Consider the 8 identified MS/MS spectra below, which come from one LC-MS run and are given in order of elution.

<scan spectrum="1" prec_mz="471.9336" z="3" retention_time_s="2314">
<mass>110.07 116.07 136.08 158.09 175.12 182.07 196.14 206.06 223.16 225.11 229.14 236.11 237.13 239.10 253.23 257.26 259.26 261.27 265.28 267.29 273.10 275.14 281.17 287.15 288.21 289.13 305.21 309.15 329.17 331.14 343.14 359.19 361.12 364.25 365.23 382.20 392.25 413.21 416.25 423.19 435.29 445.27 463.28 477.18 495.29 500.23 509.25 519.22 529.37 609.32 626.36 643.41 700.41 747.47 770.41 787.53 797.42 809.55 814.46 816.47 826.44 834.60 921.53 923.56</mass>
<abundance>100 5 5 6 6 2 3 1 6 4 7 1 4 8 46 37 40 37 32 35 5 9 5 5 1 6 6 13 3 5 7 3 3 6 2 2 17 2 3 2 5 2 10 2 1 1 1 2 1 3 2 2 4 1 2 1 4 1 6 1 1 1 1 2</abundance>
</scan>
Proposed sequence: [TMTpro]-SAHNGNLQLR - 98%
Identified fragments:
imm H 110.07
y1-NH3 158.09
y1 175.12
y2 288.21
a1 364.25
b1 392.25
GNLQ internal 413.21
a2 435.29
b2-H2O 445.27
b2 463.28
y5-NH3 626.36
y6 700.41
y7-NH3 797.42
y7 814.46

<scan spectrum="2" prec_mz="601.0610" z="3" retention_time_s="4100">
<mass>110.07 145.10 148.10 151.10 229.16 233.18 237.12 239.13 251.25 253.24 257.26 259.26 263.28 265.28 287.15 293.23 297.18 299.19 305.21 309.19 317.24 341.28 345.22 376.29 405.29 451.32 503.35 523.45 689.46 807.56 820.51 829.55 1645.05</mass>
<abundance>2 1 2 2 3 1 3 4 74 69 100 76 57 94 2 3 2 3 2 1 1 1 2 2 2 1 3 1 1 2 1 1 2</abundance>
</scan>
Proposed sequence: [TMTpro]-VVVSQTK[TMTpro]K[TMTpro] - 90%
Identified fragments:
cleaved tag 305.21
a1 376.29
y1 451.32
b2 503.35
b4 689.46

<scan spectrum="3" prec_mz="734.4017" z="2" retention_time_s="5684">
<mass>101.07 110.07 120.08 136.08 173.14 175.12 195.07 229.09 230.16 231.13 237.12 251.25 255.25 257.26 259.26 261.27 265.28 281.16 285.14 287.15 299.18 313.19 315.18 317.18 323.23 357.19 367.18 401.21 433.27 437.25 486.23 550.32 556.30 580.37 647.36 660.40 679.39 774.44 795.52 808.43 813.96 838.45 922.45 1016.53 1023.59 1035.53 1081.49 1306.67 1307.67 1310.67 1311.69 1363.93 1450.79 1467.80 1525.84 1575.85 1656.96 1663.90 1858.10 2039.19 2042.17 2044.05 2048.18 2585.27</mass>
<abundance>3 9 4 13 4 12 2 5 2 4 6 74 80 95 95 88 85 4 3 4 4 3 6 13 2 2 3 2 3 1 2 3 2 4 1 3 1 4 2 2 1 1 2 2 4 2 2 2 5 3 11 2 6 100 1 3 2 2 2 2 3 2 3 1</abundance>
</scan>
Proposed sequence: [TMTpro]-QLNNWAVYR - 90%
Identified fragments:
imm Y 136.08
b1 433.27
y3 437.25
b3 660.40
b4 774.44
y7 922.45
y8 1035.53
precursor 1467.80

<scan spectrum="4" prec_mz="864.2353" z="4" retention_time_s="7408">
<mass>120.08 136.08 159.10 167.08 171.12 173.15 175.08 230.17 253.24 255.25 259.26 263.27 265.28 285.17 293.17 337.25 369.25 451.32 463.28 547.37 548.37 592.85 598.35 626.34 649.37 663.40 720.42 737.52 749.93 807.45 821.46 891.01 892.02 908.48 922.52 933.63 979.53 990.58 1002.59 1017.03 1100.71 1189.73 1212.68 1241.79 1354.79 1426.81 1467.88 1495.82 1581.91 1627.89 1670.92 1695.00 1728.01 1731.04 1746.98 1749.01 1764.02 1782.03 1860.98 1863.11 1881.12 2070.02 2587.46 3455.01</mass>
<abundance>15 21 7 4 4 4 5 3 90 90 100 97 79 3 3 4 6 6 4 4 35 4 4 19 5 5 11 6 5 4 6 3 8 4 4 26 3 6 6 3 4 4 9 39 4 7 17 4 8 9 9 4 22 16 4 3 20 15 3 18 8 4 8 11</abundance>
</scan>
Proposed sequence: [TMTpro]-K[TMTpro]PVPPNPENLSVVC[Carbamidomethyl]FTSGTTGDPK[TMTpro] - 90%
Identified fragments:
imm F 120.08
y1 451.32
y2 548.37
y3 663.40
y4 720.42
b1 737.52
y5 821.46
y6 922.52
b3 933.63
y7 979.53
b13^2+ 990.58
b6 1241.79
b8 1467.88
b9 1581.91
b10 1695.00
b11-H2O 1764.02
b11 1782.03
b12-H2O 1863.11
b12 1881.12

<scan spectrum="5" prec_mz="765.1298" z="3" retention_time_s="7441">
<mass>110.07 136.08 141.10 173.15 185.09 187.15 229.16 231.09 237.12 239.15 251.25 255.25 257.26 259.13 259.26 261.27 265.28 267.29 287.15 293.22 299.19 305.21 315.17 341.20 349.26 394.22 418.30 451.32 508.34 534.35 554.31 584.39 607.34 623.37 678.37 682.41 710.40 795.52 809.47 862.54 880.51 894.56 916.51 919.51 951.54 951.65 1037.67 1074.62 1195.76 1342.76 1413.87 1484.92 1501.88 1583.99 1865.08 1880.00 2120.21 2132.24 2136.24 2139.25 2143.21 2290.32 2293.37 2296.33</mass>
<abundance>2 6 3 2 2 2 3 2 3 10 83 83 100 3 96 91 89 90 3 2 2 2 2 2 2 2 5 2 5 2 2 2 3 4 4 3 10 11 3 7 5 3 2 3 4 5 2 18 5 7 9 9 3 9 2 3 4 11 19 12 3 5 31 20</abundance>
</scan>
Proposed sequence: [TMTpro]-ITK[TMTpro]PFFAAVSDGK[TMTpro] - 90%
Identified fragments:
cleaved tag 305.21
b1 418.30
y1 451.32
y2 508.34
y3 623.37
y4 710.40
y5 809.47
y6 880.51
y7 951.54
b3 951.65
b5 1195.76
b7 1413.87
b8 1484.92
b9 1583.99
precursor 2293.37

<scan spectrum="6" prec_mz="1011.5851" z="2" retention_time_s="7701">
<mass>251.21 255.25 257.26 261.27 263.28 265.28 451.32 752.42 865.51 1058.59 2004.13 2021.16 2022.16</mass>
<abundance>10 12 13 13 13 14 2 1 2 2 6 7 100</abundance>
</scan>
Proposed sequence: [TMTpro]-NNALNQVVLWDK[TMTpro] - 90%
Identified fragments:
y1 451.32
y3 752.42
y4 865.51
b7 1058.59
precursor 2022.16

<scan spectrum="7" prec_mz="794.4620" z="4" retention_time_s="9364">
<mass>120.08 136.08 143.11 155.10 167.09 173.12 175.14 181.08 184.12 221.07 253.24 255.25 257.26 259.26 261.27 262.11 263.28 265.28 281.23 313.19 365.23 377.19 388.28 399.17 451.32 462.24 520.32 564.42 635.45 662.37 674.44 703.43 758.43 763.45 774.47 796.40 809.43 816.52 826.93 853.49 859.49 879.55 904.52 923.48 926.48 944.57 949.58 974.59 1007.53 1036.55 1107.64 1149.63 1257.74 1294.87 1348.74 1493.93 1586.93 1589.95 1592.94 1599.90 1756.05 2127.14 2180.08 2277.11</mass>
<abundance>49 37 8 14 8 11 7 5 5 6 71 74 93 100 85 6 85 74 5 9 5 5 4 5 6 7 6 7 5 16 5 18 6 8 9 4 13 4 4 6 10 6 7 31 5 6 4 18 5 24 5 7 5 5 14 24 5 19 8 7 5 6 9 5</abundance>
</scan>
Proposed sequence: [TMTpro]-EEVFNILQAAYVSK[TMTpro]PGANLAK[TMTpro] - 99%
Identified fragments:
imm F 120.08
imm Y 136.08
LQA internal 313.19
y1 451.32
y3 635.45
b3 662.37
b4 809.43
b5 923.48
y13^2+ 949.58
y7 974.59
b6 1036.55
b7 1149.63
b9 1348.74
y9 1493.93
y11 1756.05
Further peaks fit a co-eluting peptide: [TMTpro]-VLEGLQYPFAVTSYGK[TMTpro], charge 3, m/z 794.12; its peaks: b4 703.43, y4 758.43, b5 816.52, b6 944.57, b7 1107.64

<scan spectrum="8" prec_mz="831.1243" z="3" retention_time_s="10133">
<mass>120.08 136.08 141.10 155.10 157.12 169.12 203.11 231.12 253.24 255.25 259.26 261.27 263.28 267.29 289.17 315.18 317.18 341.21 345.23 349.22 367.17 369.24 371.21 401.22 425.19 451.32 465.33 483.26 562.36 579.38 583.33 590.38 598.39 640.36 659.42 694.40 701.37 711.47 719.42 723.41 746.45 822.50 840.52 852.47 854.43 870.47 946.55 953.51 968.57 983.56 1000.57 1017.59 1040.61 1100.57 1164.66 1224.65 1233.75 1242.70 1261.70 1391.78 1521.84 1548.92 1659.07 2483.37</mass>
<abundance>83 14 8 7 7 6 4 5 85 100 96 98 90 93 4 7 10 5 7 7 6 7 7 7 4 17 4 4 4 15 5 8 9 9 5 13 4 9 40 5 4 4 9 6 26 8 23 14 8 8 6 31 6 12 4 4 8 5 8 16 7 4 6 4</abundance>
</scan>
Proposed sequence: [TMTpro]-ITAELNAFNIFVC[Carbamidomethyl]DQK[TMTpro] - 99%
Identified fragments:
imm F 120.08
y1 451.32
y2-NH3 562.36
y2 579.38
b3 590.38
y3 694.40
b4 719.42
y4 854.43
b6 946.55
y5 953.51
b7-NH3 1000.57
b7 1017.59
y6 1100.57
b8 1164.66
b10 1391.78
b11-NH3 1521.84

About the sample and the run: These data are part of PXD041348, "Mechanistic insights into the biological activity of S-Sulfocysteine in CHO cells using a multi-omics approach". Source species: Cricetulus griseus. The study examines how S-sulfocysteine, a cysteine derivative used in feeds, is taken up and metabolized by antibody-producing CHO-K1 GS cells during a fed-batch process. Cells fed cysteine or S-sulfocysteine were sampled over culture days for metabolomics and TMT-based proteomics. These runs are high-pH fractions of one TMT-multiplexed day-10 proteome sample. Recorded for this sample: run type: fraction series; strain: CHO-K1 GS; material: cells; extract: tryptic peptides, high pH reversed-phase fraction; fraction: fraction 4. Proteolysis: trypsin. MS instrument: timsTOF Pro.